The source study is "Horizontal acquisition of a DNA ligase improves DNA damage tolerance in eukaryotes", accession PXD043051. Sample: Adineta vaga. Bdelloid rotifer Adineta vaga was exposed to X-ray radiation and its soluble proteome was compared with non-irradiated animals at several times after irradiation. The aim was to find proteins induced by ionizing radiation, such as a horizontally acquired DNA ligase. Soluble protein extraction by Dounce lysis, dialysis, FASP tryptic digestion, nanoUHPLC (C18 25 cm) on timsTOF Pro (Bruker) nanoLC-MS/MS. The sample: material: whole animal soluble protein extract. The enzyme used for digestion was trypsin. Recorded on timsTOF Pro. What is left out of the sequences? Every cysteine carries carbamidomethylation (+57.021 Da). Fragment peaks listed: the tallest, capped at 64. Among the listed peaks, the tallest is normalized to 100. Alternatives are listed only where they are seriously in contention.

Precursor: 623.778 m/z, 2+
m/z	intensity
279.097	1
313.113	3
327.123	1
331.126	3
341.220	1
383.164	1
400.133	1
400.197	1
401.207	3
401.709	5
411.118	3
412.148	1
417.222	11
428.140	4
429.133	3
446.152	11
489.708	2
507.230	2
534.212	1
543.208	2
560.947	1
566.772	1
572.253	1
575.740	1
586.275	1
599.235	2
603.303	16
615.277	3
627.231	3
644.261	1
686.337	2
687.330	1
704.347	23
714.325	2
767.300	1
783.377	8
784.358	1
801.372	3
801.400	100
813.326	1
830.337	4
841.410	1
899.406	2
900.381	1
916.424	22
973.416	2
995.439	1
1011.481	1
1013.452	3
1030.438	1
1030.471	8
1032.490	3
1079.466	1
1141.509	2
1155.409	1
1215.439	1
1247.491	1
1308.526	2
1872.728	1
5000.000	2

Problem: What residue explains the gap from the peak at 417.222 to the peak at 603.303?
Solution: The gap amounts to 186.081; the matching residue is tryptophan (W) at residue mass 186.079.

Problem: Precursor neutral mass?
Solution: The expression (m/z − 1.00728) × 2 evaluates to 1245.541 Da.

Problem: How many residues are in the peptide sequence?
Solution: Its length is 10 residues.

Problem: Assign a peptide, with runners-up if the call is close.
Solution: DTNDPTWNQR (secure, 99%)

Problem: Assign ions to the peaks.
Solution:
y3 417.222
y4 603.303
y5 704.347
y6 801.400
y6^2 401.207
y7 916.424
y8 1030.471
b3 331.126
b4 446.152
b5 543.208
b6 644.261
b7 830.337
y3-NH3 400.197
y4-NH3 586.275
y5-H2O 686.337
y5-NH3 687.330
y6-H2O 783.377
y7-NH3 899.406
y8-NH3 1013.452
y8-NH3^2 507.230
b3-H2O 313.113
b4-H2O 428.140
b4-NH3 429.133
b6-NH3 627.231

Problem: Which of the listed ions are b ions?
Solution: b3, b4, b5, b6 and b7.

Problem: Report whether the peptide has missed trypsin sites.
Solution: No site was missed.

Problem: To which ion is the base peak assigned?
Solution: At m/z 801.400 the ion is y6, which denotes the last 6 residues (PTWNQR), charge 1+.